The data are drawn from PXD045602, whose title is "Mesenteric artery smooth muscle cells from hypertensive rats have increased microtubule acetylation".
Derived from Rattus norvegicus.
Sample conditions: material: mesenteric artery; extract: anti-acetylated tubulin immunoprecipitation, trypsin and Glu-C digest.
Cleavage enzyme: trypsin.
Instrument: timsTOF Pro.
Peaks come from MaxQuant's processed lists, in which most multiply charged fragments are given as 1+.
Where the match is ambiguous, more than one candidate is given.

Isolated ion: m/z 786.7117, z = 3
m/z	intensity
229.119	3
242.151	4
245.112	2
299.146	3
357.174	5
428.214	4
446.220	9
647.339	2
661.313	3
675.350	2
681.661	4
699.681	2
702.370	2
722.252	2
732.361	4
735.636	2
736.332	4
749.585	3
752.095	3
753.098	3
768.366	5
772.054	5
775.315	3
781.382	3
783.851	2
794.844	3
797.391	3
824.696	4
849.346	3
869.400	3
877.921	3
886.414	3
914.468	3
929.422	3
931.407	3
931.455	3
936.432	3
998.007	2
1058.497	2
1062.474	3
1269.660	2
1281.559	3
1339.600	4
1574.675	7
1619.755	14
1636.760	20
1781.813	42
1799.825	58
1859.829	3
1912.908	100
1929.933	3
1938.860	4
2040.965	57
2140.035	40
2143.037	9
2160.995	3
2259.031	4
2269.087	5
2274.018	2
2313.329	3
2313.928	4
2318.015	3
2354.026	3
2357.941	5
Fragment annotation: y4 446.220; y14 2+ 781.382; b12 1339.600; b14 2+ 768.366; b15 1636.760; b16 1799.825; b17 1912.908; b18 2040.965; b19 2140.035; b20 2269.087; y4-H2O 428.214; b16-H2O 1781.813; int. VE 229.119; int. QI 242.151; int. QVE 357.174
Match: HQITDTTNGHYAPVTYIQVEA
Conf.: 0.35
Lower-ranked matches: none
Neutral mass: 2357.113 Da